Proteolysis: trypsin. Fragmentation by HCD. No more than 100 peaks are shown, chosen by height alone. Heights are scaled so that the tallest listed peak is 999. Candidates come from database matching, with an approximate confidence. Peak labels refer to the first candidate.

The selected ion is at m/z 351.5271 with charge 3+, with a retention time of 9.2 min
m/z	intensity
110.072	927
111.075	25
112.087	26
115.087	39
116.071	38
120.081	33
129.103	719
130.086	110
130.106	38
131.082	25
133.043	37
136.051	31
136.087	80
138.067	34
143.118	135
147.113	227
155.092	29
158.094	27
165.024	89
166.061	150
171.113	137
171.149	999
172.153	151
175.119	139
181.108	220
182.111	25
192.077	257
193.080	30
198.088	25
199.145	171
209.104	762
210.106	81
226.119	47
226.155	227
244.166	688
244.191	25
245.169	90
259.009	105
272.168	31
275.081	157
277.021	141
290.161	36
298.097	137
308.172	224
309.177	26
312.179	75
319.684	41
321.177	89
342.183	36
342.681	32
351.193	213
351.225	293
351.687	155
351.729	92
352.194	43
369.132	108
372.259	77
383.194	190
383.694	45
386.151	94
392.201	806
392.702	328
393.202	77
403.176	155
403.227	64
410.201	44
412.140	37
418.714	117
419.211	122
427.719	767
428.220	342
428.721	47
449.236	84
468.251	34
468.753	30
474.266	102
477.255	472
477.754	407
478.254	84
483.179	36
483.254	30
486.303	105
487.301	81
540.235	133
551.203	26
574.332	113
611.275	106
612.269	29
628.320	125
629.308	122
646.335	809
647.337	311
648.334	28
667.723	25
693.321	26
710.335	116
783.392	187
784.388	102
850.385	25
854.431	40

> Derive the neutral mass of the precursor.
First m/z − 1.00728, then × 3: 1051.559 Da.

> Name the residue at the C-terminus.
Lysine (K)

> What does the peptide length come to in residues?
The peptide has 9 residues.

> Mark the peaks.
110.072: immonium H; 111.075: immonium H+i; 129.103: y1-H2O; 130.086: y1-NH3; 130.106: y1-H2O+i; 133.043: immonium C(cam); 143.118: internal-VA-CO; 147.113: y1; 171.113: internal-VA; 171.149: a2; 172.153: a2+i; 181.108: internal-AH-CO; 182.111: internal-AH-CO+i; 199.145: b2; 209.104: internal-AH; 210.106: internal-AH+i; 226.155: y2-H2O; 244.166: y2; 245.169: y2+i; 275.081: internal-C[+57.0215]N; 298.097: internal-HC[+57.0215]; 308.172: internal-VAH; 309.177: internal-VAH+i; 369.132: internal-AHC[+57.0215]; 372.259: y3; 392.201: y6^2; 392.702: y6^2+i; 393.202: y6^2+2i; 403.176: internal-C[+57.0215]NK; 412.140: internal-HC[+57.0215]N; 419.211: y7-NH3^2; 427.719: y7^2; 428.220: y7^2+i; 428.721: y7^2+2i; 477.255: y8^2; 477.754: y8^2+i; 478.254: y8^2+2i; 483.179: internal-AHC[+57.0215]N; 486.303: y4; 540.235: internal-HC[+57.0215]NK; 629.308: y5-NH3; 646.335: y5; 647.337: y5+i; 783.392: y6; 854.431: y7

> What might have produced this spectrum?
#1 VVAHC[+57.0215]NKPK (almost certain)